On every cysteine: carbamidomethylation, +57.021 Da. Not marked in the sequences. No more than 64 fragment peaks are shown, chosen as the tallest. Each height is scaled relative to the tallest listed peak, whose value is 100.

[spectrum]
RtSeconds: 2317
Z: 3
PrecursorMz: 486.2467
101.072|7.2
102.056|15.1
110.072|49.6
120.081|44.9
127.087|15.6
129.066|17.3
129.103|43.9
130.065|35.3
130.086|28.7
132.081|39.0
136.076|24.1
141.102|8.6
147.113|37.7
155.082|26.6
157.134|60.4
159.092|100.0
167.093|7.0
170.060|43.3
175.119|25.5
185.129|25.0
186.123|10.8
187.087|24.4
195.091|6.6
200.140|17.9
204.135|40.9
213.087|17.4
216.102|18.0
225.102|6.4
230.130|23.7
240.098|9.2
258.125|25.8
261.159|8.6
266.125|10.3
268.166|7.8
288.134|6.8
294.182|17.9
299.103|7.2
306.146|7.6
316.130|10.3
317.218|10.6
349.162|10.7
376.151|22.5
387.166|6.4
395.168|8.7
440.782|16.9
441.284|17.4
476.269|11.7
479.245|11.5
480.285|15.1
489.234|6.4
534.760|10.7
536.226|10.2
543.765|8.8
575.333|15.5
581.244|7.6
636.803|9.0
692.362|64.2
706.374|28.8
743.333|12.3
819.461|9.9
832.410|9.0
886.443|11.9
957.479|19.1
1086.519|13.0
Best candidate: IAWEAGHPDYLGK (99%)
Mods: none
Theoretical neutral mass: 1455.7147 Da
Share of listed intensity explained: 59%
Backbone bonds with an ion: 9 of 12
Neutral mass: 1455.718 Da
Fragment assignments:
mz,ion
101.072,internal AG-CO
102.056,imm(E)
110.072,imm(H)
129.066,internal AG
129.103,y1-H2O
130.086,y1-NH3
136.076,imm(Y)
147.113,y1
157.134,a2
159.092,imm(W)
185.129,b2
186.123,y2-H2O
204.135,y2
213.087,internal PD
230.130,internal AW-CO
258.125,internal AW
266.125,internal AGH
288.134,internal WE-CO
316.130,internal WE
317.218,y3
376.151,internal PDY
387.166,internal AWE
395.168,internal EAGH
479.245,y9++
480.285,y4
489.234,internal PDYL
534.760,y10-H2O++
543.765,y10++
636.803,y11++
692.362,y6
886.443,y8
957.479,y9
1086.519,y10

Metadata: The digesting enzyme was trypsin. How were the ions fragmented? By HCD.